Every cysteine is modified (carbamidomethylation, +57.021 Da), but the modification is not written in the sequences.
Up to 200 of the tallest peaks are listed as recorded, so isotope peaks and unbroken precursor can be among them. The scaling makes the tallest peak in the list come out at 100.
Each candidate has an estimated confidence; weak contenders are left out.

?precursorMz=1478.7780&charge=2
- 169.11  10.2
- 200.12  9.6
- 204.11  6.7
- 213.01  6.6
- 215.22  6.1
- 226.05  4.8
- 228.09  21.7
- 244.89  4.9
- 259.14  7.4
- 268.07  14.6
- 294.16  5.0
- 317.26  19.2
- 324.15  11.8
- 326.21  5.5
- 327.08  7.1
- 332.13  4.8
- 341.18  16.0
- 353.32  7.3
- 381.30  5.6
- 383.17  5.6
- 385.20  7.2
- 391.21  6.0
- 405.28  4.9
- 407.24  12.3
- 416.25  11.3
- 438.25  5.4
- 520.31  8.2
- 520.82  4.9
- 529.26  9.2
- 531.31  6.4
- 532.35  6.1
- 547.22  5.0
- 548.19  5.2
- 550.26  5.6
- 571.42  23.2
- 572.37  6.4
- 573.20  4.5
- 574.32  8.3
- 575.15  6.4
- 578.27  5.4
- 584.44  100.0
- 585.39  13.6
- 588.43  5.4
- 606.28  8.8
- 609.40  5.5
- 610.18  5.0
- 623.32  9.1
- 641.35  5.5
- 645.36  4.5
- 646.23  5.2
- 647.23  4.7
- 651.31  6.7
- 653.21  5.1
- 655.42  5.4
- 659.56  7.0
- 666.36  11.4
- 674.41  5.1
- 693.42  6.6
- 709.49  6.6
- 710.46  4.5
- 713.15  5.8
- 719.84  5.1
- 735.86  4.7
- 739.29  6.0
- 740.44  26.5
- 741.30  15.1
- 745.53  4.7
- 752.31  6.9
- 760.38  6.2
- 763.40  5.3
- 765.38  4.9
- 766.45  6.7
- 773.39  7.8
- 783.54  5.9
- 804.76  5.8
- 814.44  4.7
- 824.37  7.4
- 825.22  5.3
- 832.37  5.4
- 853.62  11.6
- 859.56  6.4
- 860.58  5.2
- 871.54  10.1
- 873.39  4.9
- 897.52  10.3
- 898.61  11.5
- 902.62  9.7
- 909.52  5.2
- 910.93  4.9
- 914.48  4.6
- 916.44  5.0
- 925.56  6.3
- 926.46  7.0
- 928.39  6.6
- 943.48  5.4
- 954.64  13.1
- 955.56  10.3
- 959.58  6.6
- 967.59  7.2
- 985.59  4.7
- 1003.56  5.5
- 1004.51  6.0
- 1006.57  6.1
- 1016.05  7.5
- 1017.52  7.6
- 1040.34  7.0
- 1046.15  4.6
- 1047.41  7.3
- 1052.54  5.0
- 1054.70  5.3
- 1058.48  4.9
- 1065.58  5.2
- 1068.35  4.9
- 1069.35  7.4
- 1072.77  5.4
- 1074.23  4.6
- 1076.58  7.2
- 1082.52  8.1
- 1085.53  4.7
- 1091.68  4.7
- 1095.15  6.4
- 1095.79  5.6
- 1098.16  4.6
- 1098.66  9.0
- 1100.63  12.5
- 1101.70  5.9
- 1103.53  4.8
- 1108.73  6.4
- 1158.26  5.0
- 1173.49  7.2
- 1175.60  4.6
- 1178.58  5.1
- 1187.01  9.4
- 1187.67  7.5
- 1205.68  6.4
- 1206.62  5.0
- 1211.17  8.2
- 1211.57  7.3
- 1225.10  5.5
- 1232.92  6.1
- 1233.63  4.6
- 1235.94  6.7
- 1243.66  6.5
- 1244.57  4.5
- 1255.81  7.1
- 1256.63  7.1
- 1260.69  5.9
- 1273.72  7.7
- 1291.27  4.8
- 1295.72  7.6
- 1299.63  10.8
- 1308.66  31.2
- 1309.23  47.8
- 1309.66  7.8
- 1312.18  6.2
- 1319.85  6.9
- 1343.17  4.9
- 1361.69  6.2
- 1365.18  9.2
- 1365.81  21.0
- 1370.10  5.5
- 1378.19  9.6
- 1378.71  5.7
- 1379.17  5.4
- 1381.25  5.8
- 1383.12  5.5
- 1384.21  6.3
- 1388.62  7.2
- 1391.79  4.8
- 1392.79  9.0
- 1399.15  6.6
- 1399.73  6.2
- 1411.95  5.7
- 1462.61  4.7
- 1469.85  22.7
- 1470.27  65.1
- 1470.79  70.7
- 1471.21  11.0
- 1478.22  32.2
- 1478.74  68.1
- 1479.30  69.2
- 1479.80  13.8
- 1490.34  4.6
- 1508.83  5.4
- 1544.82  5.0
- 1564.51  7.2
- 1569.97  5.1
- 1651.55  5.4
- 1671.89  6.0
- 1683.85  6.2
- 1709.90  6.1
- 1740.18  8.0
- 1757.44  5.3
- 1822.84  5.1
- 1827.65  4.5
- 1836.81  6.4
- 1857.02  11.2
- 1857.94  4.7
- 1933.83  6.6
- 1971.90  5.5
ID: QVIPVATYLDGEYDHSDVTIGVPAVIGK (0.99)
Mods: none
Formula: C134H210N32O43
Precursor error: +6.3 ppm
Matched intensity: 25%
Cleavages seen: 15 of 27
Protein match: Malate dehydrogenase (mdh, A9A450)
Observed mass: 2955.541 Da
Assigned peaks:
y6+	584.44
y25++	1308.66
y8+	740.44
prec-H2O++	1469.85
b2+	228.09
y3+	317.26
b3+	341.18
y8+ M+1	741.30
y6+ M+1	585.39
y10+	954.64
b10+	1100.63
b3-NH3+	324.15
y9+	853.62
y7-NH3+	666.36
y4+	416.25
y18+	1857.02
y10+ M+1	955.56
a2+	200.12
y26++	1365.18
y14+	1392.79
b5-NH3+	520.31
b10-H2O+	1082.52
b9-H2O+	967.59
y13+	1255.81
y13+ M+1	1256.63
y2+	204.11
b7+	709.49
b15-H2O+	1683.85
b10+ M+1	1101.70
y19+	1971.90
b4+	438.25
y18+ M+1	1857.94
b9+	985.59

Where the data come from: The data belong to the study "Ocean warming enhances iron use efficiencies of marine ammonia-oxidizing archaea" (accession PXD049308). The sample derives from Nitrosopumilus maritimus SCM1. Experimental condition: strain: SCM1; material: whole cells; medium: trace metal clean medium with 1 mM ammonia. Digestion: trypsin. Data acquired on Orbitrap Fusion. Fragment masses are of low resolution, good to about 0.5 m/z.